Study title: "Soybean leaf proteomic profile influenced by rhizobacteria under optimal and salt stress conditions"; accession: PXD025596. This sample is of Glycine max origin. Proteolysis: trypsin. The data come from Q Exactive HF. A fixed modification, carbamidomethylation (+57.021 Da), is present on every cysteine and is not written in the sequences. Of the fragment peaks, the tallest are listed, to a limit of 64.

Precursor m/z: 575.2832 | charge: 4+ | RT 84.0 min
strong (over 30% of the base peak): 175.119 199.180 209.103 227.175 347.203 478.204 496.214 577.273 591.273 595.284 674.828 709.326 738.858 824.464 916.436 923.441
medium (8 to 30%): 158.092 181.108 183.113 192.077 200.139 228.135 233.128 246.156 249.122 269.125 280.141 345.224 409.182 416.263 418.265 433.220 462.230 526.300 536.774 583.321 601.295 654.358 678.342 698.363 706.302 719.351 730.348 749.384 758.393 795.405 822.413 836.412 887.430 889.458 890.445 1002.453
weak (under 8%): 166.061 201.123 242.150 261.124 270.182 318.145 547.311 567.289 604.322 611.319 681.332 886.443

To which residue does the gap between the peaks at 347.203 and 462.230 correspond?
Here the gap is 115.027, a match for aspartate (D) with its residue mass of 115.027.

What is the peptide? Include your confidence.
AHAESVNLQFERPLDEDTAR
Certainty: 99%

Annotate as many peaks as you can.
y1	175.119
y2	246.156
y3	347.203
y4	462.230
y5	591.273
y6	706.302
y8	916.436
y9^2+	536.774
y10^2+	601.295
y11^2+	674.828
y12^2+	738.858
y13^2+	795.405
b2	209.103
b3	280.141
b4	409.182
b5	496.214
b6	595.284
b7	709.326
b8	822.413
y1-NH3	158.092
y12-NH3^2+	730.348
b5-H2O	478.204
b6-H2O	577.273
a2	181.108
a6	567.289
a7	681.332
internal NL-CO	200.139
internal NL	228.135
internal LQ	242.150
internal FER	433.220
Likely co-fragmented peptide: LISSAMESLAK, charge 2, m/z 575.31; its peaks: b2 227.175, y4 418.265, y5 547.311, y7 749.384, y8 836.412